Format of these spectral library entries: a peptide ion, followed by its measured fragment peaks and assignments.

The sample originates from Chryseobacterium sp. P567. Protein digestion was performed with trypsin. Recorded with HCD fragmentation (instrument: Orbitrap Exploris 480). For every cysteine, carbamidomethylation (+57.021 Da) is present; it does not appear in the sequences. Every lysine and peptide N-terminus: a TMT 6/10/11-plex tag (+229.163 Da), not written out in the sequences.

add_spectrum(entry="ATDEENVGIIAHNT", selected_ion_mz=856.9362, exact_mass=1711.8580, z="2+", msms=[(110.071, 771, "H immonium"), (116.168, 53), (156.076, 39), (173.129, 63), (181.109, 59, "internal AH-CO"), (192.077, 47), (201.123, 49), (202.078, 806), (209.103, 241, "internal AH"), (216.098, 64, "y_2-H2O"), (217.082, 37, "y_2-NH3"), (227.102, 36), (230.170, 173, "cleaved tag"), (234.108, 51, "y_2"), (244.093, 31, "internal EN"), (252.109, 217, "internal HN"), (253.095, 38), (273.212, 39, "a_1"), (301.208, 69, "b_1"), (322.187, 50, "internal IAH"), (323.146, 82, "internal AHN"), (353.157, 32, "y_3-H2O"), (354.140, 69, "y_3-NH3"), (371.167, 355, "y_3"), (376.275, 36), (407.166, 34), (442.204, 88, "y_4"), (445.210, 65), (473.329, 35), (485.738, 48), (494.743, 89), (514.742, 37), (517.281, 192, "b_3"), (523.254, 216), (529.310, 71), (555.288, 48, "y_5"), (572.844, 62), (579.797, 38), (642.424, 37), (643.901, 31), (646.322, 95, "b_4"), (725.397, 40, "y_7"), (726.391, 31), (740.387, 57, "b_12 2+"), (750.932, 63), (775.367, 180, "b_5"), (783.410, 30), (797.407, 75, "b_13 2+"), (806.406, 34), (848.430, 39, "precursor-NH3 2+"), (861.413, 63, "a_6"), (889.409, 489, "b_6"), (957.943, 52), (960.487, 102, "a_7"), (988.478, 259, "b_7"), (1028.471, 35, "b_8-NH3"), (1045.499, 999, "b_8"), (1130.585, 140, "a_9"), (1141.555, 35, "b_9-NH3"), (1158.583, 582, "b_9"), (1164.766, 39), (1271.668, 310, "b_10"), (1342.704, 306, "b_11"), (1556.765, 32)])
Certainty: 99%

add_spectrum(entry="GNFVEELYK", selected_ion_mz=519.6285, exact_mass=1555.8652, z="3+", msms=[(110.071, 13), (119.049, 19), (120.081, 162, "F immonium"), (136.076, 275, "Y immonium"), (175.119, 12), (175.156, 10), (183.149, 34), (197.128, 24), (202.078, 195), (215.139, 42), (229.118, 20, "internal VE"), (230.170, 148, "cleaved tag"), (231.097, 38, "internal EE-CO"), (241.082, 67, "internal EE-H2O"), (248.180, 16), (249.160, 25), (259.092, 103, "internal EE"), (270.173, 39, "y_2 2+"), (287.191, 20, "b_1"), (301.679, 11), (310.192, 13), (324.189, 48), (331.254, 13), (372.244, 45), (373.240, 28, "a_2"), (375.272, 20), (376.276, 592, "y_1"), (401.234, 310, "b_2"), (420.203, 28), (473.255, 55), (491.318, 12), (533.287, 13), (534.288, 13), (538.336, 31), (539.339, 999, "y_2"), (547.297, 25), (548.303, 948, "b_3"), (570.308, 16, "y_7-NH3 2+"), (571.311, 16), (619.376, 111, "a_4"), (630.339, 69, "b_4-NH3"), (647.371, 379, "b_4"), (652.422, 210, "y_3"), (655.396, 15), (683.393, 23), (732.422, 10), (748.418, 80, "a_5"), (763.456, 37, "y_4-H2O"), (775.413, 15), (776.413, 440, "b_5"), (781.464, 116, "y_4"), (784.436, 12), (812.432, 41), (813.438, 47), (874.486, 19), (877.459, 108, "a_6"), (887.447, 14, "b_6-H2O"), (892.497, 41, "y_5-H2O"), (905.455, 371, "b_6"), (910.507, 117, "y_5"), (1018.536, 17, "b_7")])
Certainty: 99%

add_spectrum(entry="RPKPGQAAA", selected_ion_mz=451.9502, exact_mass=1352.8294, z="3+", msms=[(115.087, 86), (143.081, 117, "y_2-H2O"), (161.092, 317, "y_2"), (172.108, 80), (193.639, 101, "b_1 2+"), (202.078, 158), (230.170, 102, "cleaved tag"), (283.140, 137, "internal PGQ"), (332.224, 112), (337.900, 61), (344.249, 54), (365.578, 441), (369.243, 57), (374.910, 401), (386.266, 63), (388.924, 62), (389.257, 999), (392.914, 66), (398.255, 97), (398.289, 61), (398.589, 507), (404.592, 57), (406.797, 69), (412.282, 646, "b_3-NH3 2+"), (412.936, 594), (420.795, 92, "b_3 2+"), (422.268, 470), (427.938, 54), (428.271, 983), (445.947, 84, "precursor-H2O 3+"), (446.276, 152, "precursor-NH3 3+"), (455.319, 49), (483.292, 50), (489.319, 306, "b_5-NH3 2+"), (497.832, 203, "b_5 2+"), (504.820, 94), (514.264, 67, "y_6"), (518.818, 86), (539.351, 159), (540.843, 62), (547.864, 165), (548.373, 59), (553.348, 638, "b_6-NH3 2+"), (554.334, 102), (561.861, 533, "b_6 2+"), (562.838, 50), (563.341, 93), (574.869, 138), (580.353, 46), (583.382, 331), (588.866, 373, "b_7-NH3 2+"), (589.846, 59), (590.347, 140), (597.380, 321, "b_7 2+"), (598.359, 281), (598.859, 898), (613.358, 60), (613.857, 74), (618.900, 60), (624.385, 71, "b_8-NH3 2+"), (628.372, 49), (632.897, 57, "b_8 2+"), (968.570, 59, "y_8"), (1039.581, 59)])
Certainty: 99%

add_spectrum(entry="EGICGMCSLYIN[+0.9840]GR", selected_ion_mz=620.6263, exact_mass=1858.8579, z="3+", msms=[(112.087, 22, "R-NH3 immonium"), (113.071, 37), (116.016, 55), (133.043, 404, "C(cam) immonium"), (136.076, 237, "Y immonium"), (139.050, 25), (157.061, 45), (158.092, 66, "y_1-NH3"), (173.128, 55), (175.119, 110, "y_1"), (202.078, 233), (215.114, 37, "y_2-NH3"), (218.059, 30, "internal CG"), (220.075, 34, "internal CS-CO"), (230.170, 45, "cleaved tag"), (232.140, 955, "y_2"), (248.070, 44, "internal CS"), (249.160, 76, "internal LY-CO"), (251.165, 77), (258.091, 42), (277.155, 22, "internal LY"), (299.674, 158), (301.162, 29), (312.130, 26), (328.184, 160), (329.157, 23, "y_3-H2O"), (330.141, 102, "y_3-NH3"), (343.144, 43, "internal CSL-H2O"), (345.178, 28), (347.168, 458, "y_3"), (349.100, 26, "internal CGM"), (359.213, 52, "b_1"), (361.154, 44, "internal CSL"), (364.187, 27, "internal SLY"), (373.689, 53), (416.235, 260, "b_2"), (443.224, 33, "y_4-NH3"), (460.252, 300, "y_4"), (474.242, 49), (501.324, 136, "a_3"), (505.841, 27), (508.278, 25), (529.319, 334, "b_3"), (546.345, 27), (598.340, 80), (623.315, 436, "y_5"), (655.361, 41), (661.354, 62, "a_4"), (689.349, 246, "b_4"), (718.375, 52, "a_5"), (736.398, 134, "y_6"), (746.370, 999, "b_5"), (823.429, 235, "y_7"), (849.415, 159, "a_6"), (874.447, 25), (877.410, 254, "b_6"), (946.431, 41), (983.461, 173, "y_8"), (1009.445, 34, "a_7"), (1037.441, 57, "b_7"), (1096.475, 32, "a_8"), (1106.464, 111, "b_8-H2O"), (1124.472, 75, "b_8"), (1237.561, 25, "b_9")])
Certainty: 99%